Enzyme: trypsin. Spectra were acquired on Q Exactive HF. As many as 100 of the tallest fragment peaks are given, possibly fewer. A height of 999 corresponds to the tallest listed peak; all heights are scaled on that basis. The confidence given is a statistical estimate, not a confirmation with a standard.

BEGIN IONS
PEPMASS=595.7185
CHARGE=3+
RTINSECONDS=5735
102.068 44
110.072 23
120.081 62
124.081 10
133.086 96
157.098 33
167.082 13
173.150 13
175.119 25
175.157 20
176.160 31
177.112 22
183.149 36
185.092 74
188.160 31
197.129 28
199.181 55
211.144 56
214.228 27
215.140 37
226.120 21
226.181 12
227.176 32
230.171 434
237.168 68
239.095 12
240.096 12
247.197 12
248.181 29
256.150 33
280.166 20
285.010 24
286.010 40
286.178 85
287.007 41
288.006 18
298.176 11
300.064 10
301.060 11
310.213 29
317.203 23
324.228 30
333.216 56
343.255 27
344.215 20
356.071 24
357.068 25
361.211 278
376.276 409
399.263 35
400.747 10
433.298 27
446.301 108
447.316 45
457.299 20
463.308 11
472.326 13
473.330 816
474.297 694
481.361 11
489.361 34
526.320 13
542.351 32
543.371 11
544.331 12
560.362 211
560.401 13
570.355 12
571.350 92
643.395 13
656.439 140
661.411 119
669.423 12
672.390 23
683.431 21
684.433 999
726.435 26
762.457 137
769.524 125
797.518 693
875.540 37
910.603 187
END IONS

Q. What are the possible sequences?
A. [TMT6plex]-MIPLILLTTSPK[TMT6plex]
Estimated probability: 99%

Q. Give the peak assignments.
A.
376.276  y1 +K[TMT6plex]
473.330  y2 +P
237.168  y2^2+
560.362  y3 +S
661.411  y4 +T
762.457  y5 +T
875.540  y6 +L
361.211  b1 +[TMT6plex]-M
474.297  b2 +I
571.350  b3 +P
684.433  b4 +L
797.518  b5 +I
910.603  b6 +L
542.351  y3-H2O
643.395  y4-H2O
333.216  a1
446.301  a2
656.439  a4
769.524  a5
157.098  internal SP-CO
167.082  internal SP-H2O
183.149  internal IP-CO
185.092  internal SP
197.129  internal LT-H2O
199.181  internal LI-CO
211.144  internal IP
215.140  internal LT
227.176  internal LI
324.228  internal IPL
230.171  tag ion

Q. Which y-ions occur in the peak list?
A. y1, y2, y3, y4, y5 and y6.

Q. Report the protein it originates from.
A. NADH-ubiquinone oxidoreductase chain 4 (Mtnd4, P03911), residues 441 to 452; the same sequence is also encoded elsewhere (other genes: 1).